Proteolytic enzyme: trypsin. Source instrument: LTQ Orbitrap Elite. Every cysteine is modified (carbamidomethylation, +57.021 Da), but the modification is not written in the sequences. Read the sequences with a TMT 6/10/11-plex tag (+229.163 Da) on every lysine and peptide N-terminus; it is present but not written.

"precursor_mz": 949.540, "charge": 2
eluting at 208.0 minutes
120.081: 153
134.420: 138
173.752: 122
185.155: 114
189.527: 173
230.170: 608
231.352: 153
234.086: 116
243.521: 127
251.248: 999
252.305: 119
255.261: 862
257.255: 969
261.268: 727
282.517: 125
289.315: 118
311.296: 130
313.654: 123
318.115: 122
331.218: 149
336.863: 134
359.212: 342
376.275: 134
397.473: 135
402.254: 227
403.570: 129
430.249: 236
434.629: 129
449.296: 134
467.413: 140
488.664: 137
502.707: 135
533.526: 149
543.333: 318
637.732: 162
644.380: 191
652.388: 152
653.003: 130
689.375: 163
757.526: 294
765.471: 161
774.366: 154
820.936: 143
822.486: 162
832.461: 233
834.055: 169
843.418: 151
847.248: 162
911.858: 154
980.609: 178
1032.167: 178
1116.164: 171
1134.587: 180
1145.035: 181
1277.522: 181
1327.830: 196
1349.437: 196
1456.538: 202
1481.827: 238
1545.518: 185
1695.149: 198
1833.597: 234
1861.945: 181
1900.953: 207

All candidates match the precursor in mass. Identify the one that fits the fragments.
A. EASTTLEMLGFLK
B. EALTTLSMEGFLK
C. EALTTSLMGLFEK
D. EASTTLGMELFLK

C, which is EALTTSLMGLFEK. Number of matched b and y ions: 4 for A, 6 for B, 9 for C and 4 for D.

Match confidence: 0.99
What each peak is: 376.275 = y1+ | 652.388 = y3+ | 765.471 = y4+ | 822.486 = y5+ | 359.212 = b1+ | 430.249 = b2+ | 543.333 = b3+ | 644.380 = b4+ | 832.461 = b6+ | 331.218 = a1+ | 402.254 = a2+ | 120.081 = imm F | 230.170 = intact tag